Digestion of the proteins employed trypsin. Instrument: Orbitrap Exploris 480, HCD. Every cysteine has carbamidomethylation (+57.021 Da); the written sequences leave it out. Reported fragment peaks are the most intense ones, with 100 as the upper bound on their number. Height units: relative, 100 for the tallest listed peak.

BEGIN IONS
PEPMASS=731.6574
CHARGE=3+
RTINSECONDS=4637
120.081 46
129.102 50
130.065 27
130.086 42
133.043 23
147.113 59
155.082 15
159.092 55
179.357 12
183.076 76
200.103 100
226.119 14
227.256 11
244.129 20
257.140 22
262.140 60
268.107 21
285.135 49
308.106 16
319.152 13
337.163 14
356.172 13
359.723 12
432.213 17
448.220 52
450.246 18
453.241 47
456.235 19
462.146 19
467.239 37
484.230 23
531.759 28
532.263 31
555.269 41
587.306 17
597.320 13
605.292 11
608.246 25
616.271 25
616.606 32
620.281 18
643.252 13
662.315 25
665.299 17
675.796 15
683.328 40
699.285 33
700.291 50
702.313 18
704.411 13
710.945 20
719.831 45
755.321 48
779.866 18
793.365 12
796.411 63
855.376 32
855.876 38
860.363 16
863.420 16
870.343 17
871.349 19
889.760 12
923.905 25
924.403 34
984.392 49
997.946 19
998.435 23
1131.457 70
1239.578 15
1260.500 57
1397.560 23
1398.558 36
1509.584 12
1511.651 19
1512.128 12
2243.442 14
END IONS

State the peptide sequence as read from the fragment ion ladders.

The uncharged mass of the precursor at m/z 731.6574 (3+) is 2191.950 Da.

From a start of water plus a proton (19.018), the y ions read from the C-terminal end:
y1 147.113: +128.095 = K
y2 262.140: +115.027 = D
y3 448.220: +186.080 = W
y4 608.246: +160.026 = C(+57.02)
y5 755.321: +147.075 = F
y6 870.343: +115.022 = D
y7 984.392: +114.049 = N
y8 1131.457: +147.065 = F
y9 1260.500: +129.043 = E
y10 1397.560: +137.060 = H
From the final y ion to the full peptide (MH+): 795.40 = residues left unassigned

We read the b series from the N-terminus, starting from a proton (1.007):
b2 200.103: +199.096 = a gap (could be A + Q, in either order)
b4 484.230: +284.127 = a gap (could be F + H, in either order)
b5 555.269: +71.039 = A
b6 683.328: +128.059 = Q
b7 796.411: +113.083 = L/I

These steps get as far as <199.096><284.127>AQLHEFNDFCWDK, leaving the gaps open. L is written for L/I.

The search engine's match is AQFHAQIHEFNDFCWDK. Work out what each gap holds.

199.096 Da is AQ, whose residues add up to 199.096.
284.127 Da is FH, whose residues add up to 284.127.
Peptide mass: 2191.953 Da (calculated).

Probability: 0.99
What each peak is:
imm. F 120.08
y1-H2O 129.10
y1-NH3 130.09
imm. C(cam) 133.04
y1 147.11
imm. W 159.09
b2-NH3 183.08
b2 200.10
y2-H2O 244.13
internal-FH-CO 257.14
y2 262.14
internal-FH 285.14
internal-FC 308.11
internal-HAQ 337.16
internal-FHA 356.17
y3 448.22
internal-HAQI 450.25
a4 456.24
internal-CWD 462.15
b8++ 467.24
b4 484.23
b9++ 531.76
b9++ 13C 532.26
b5 555.27
b10++ 605.29
y4 608.25
y14+++ 616.27
y14+++ 13C 616.61
b11++ 662.32
b6 683.33
y10++ 699.29
b12++ 719.83
y5 755.32
b13++ 793.37
b7 796.41
y13++ 855.38
y13++ 13C 855.88
y6 870.34
y6 13C 871.35
y14++ 923.91
y14++ 13C 924.40
y7 984.39
y8 1131.46
y9 1260.50
y10 1397.56
y10 13C 1398.56